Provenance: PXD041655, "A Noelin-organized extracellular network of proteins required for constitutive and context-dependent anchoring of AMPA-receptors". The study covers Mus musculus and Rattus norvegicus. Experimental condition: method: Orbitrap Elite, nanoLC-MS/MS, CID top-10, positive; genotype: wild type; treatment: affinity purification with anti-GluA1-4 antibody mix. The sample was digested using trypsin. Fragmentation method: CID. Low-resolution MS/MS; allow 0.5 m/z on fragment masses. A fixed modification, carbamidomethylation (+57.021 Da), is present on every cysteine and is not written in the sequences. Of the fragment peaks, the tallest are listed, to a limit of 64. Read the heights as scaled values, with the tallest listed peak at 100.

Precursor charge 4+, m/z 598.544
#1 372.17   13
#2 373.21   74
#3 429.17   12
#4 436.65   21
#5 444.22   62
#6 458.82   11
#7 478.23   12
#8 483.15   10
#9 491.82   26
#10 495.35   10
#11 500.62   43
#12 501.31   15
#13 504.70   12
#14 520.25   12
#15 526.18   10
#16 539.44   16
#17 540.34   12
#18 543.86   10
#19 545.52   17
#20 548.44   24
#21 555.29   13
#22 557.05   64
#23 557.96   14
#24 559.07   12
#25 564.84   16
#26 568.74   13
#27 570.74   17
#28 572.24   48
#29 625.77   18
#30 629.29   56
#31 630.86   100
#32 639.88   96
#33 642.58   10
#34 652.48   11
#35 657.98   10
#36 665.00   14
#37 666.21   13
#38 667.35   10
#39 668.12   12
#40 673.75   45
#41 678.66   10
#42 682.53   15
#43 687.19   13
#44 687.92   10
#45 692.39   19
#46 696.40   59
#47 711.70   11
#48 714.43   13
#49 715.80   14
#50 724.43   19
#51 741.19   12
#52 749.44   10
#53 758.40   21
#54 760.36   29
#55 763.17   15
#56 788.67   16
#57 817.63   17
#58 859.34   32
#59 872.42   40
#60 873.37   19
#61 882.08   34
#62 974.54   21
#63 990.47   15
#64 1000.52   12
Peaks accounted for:
y3 373.21
y4 444.22
b8(2+) 504.70
y5-17 555.29
y11(2+) 557.05
y5 572.24
y6 629.29
b11-18(2+) 630.86
b11(2+) 639.88
y14(2+) 692.39
b12(2+) 696.40
b6 714.43
y7 758.40
b13(2+) 760.36
b15(2+) 817.63
y9 872.42
y9 M+1 873.37
b16(2+) 882.08
b18(2+) 974.54
b8-18 990.47
y10 1000.52
Best hit: EEVKEVYMGNVIQGGEGQAPTR
Match confidence: high, 99%
Modifications: none; Molecular formula: C101H163N29O36S; Explained intensity: 55%; Backbone bonds with an ion: 10 of 21; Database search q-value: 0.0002; Neutral mass: 2390.147 Da; Order taken from the database: E1-V6, Y7-M8, G9-V11, P20-R22